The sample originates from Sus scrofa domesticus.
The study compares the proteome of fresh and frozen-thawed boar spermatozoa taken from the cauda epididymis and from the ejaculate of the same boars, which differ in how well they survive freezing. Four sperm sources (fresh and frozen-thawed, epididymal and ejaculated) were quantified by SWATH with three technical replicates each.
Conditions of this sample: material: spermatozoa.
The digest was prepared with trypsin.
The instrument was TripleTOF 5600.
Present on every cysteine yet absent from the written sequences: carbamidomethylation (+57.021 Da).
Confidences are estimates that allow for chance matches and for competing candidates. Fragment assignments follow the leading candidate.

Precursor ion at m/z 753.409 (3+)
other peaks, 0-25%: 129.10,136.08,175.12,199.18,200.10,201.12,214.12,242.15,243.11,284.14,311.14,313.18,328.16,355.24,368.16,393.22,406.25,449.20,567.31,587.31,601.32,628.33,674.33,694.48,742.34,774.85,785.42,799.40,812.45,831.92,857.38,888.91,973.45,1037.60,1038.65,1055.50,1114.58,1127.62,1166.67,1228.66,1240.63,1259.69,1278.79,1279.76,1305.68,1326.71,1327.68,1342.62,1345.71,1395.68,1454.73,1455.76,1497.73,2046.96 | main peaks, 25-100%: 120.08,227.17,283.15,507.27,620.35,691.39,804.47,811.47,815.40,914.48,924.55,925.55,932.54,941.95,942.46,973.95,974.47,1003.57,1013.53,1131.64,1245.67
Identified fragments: 175.12 -> y1 +R | 393.22 -> y3 +FA | 507.27 -> y4 +N | 620.35 -> y5 +L | 691.39 -> y6 +A | 804.47 -> y7 +L | 932.54 -> y8 +Q | 1003.57 -> y9 +A | 1131.64 -> y10 +Q | 1245.67 -> y11 +N | 815.40 -> b7 | 914.48 -> b8 +V | 1013.53 -> b9 +V | 1127.62 -> b10 +N | 628.33 -> b11++ +Q | 1326.71 -> b12 +A | 1454.73 -> b13 +Q | 1228.66 -> y11-NH3 | 200.10 -> internal QA | 214.12 -> internal VN | 242.15 -> internal QL | 243.11 -> internal NQ | 328.16 -> internal QAQ | 120.08 -> immonium F
Top hit: DLKESLEVVNQAQLALNFAR (prob. 99%)
Modifications: none
Calculated mass: 2257.2066 Da
Share of listed intensity explained: 48%
Cleavages seen: 12 of 19
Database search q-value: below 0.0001
Taxon: Sus scrofa
Precursor neutral mass: 2257.205 Da